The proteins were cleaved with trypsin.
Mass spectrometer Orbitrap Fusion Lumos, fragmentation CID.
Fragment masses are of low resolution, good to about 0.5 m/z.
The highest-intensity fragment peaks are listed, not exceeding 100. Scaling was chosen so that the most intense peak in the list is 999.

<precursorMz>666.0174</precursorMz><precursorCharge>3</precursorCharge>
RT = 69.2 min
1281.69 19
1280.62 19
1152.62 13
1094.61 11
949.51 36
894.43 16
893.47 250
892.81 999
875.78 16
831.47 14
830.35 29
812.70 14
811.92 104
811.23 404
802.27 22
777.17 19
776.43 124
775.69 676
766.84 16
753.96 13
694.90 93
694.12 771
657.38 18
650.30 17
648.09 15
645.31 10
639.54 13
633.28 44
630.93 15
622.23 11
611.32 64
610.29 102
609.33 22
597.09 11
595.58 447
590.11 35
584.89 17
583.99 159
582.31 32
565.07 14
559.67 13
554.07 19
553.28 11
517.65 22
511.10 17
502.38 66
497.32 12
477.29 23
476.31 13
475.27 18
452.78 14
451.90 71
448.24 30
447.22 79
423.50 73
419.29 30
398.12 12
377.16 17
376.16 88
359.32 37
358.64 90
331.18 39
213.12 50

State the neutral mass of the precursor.
1995.030 Da, the result of (m/z minus 1.00728) times 3.

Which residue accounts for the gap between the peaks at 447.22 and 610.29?
The gap is 163.07, which matches tyrosine (Y), residue mass 163.06.

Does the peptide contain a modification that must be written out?
Yes. Mods: a TMT 6/10/11-plex tag on K14.

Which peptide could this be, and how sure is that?
VLYAYGYYTGEPSK(tmt)R (prob. 99%)

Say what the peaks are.
213.12: b2+, 358.64: y4++, 376.16: b3+, 377.16: b3+ 13C, 419.29: a4+, 423.50: y5++, 447.22: b4+, 448.24: b4+ 13C, 451.90: y6++, 502.38: y7++, 582.31: a5+, 583.99: y8++, 595.58: y13+++, 610.29: b5+, 633.28: y14+++, 694.12: y10++, 775.69: y11++, 811.23: y12++, 830.35: b7+, 831.47: b7+ 13C, 892.81: y13++

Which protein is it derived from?
Glutathione S-transferase 3, mitochondrial (MGST3, O14880), residues 98 to 112.

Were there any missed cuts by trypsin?
Cleavage was missed after K14, for a total of 1.

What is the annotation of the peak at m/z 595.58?
That's y13+++ at m/z 595.58, in other words the last 13 residues (YAYGYYTGEPSKR), charge 3+.